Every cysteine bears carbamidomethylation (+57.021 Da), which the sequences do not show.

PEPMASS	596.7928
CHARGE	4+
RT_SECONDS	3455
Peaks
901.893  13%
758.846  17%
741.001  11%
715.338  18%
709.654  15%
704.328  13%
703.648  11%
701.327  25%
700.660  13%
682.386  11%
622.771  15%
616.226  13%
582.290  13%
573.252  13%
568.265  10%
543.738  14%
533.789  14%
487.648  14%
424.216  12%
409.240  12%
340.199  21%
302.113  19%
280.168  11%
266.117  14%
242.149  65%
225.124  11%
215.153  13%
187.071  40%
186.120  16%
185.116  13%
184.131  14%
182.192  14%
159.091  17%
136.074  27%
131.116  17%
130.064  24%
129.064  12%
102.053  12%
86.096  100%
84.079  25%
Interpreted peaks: immonium K-NH3 84.079, immonium L/I 86.096, immonium Y 136.074, immonium W 159.091, b2-NH3 225.124, b2 242.149, PAK[+43.0058] internal 340.199, y3 409.240, y14+++ 568.265, b6 682.386, y12++ 701.327, y13++ 758.846
ID: IQPAK[+43.0058]TWDAADYEGEKEYVK
Est. probability: 0.35

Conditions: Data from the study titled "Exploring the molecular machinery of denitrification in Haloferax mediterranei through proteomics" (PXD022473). Sample source (organism): Haloferax mediterranei ATCC 33500. The sample: strain: R-4 (ATCC 33500); material: membrane fraction (detergent micelles); genotype: wild type; treatment: anaerobic with 50 mM nitrate (denitrifying); time: 6 days anaerobic incubation; medium: 20% salt water with 0.5% yeast extract; extract: Triton X-100 solubilised membrane proteins; method: reversed-phase peptide LC, positive ESI QTOF, Auto MS/MS. The sample was digested using trypsin. Ions fragmented via CID.